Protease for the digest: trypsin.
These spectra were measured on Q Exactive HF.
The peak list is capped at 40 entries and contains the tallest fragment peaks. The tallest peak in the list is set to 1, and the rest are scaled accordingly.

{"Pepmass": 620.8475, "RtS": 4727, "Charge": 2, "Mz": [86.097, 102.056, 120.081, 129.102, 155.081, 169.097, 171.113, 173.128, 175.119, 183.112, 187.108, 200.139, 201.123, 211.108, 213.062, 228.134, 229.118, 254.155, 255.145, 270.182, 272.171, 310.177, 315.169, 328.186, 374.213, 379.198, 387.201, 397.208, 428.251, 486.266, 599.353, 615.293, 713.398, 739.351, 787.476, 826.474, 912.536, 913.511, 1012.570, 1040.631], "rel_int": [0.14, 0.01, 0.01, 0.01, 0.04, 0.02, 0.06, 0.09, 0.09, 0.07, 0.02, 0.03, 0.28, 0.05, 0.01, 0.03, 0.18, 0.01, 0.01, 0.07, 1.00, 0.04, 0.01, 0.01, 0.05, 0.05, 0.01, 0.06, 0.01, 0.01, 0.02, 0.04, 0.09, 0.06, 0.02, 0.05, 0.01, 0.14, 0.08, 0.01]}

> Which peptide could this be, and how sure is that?
1) EVVSLNLVDPR: near certain, 99%

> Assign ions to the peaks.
[(272.171, "y2"), (201.123, "a2"), (229.118, "b2"), (913.511, "y8"), (86.097, "imm(L/I)"), (713.398, "y6"), (175.119, "y1"), (1012.570, "y9"), (397.208, "b4-H2O"), (826.474, "y7"), (211.108, "b2-H2O"), (310.177, "b3-H2O"), (200.139, "internal LN-CO"), (228.134, "internal LN"), (599.353, "y5"), (187.108, "internal VS"), (169.097, "internal VS-H2O"), (328.186, "b3"), (255.145, "y2-NH3"), (387.201, "y3"), (486.266, "y4"), (428.251, "internal SLNL"), (102.056, "a1")]